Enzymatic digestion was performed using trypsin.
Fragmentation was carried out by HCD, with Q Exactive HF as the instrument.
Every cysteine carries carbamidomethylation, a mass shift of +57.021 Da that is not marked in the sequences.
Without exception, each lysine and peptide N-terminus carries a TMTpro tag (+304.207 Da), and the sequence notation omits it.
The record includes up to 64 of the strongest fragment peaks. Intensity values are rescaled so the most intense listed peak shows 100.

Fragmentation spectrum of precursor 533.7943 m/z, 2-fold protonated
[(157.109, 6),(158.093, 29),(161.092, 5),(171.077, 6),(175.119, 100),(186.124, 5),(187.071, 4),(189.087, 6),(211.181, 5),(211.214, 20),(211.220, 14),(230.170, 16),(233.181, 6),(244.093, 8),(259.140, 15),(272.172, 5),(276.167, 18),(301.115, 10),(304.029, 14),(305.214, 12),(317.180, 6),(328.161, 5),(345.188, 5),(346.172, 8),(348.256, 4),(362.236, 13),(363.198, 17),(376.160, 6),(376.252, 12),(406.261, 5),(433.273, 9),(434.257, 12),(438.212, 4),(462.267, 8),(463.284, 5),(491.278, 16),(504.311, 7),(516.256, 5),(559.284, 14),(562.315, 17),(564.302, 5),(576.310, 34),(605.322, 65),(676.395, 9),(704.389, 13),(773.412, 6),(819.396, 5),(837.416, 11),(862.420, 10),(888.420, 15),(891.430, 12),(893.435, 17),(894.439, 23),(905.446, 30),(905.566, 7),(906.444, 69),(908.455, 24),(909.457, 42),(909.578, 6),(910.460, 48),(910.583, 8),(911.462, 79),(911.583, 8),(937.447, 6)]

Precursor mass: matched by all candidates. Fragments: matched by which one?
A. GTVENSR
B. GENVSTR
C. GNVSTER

The answer is GENVSTR, option B. Compare the matched b and y ions: 3 for A, 9 for B and 2 for C.

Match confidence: firm, 99%
Peak identities:
  175.119 y1
  276.167 y2
  363.198 y3
  462.267 y4
  576.310 y5
  362.236 b1
  491.278 b2
  605.322 b3
  704.389 b4
  157.109 y1-H2O
  158.093 y1-NH3
  259.140 y2-NH3
  345.188 y3-H2O
  346.172 y3-NH3
  559.284 y5-NH3
  773.412 b5-H2O
  463.284 a2
  676.395 a4
  305.214 cleaved tag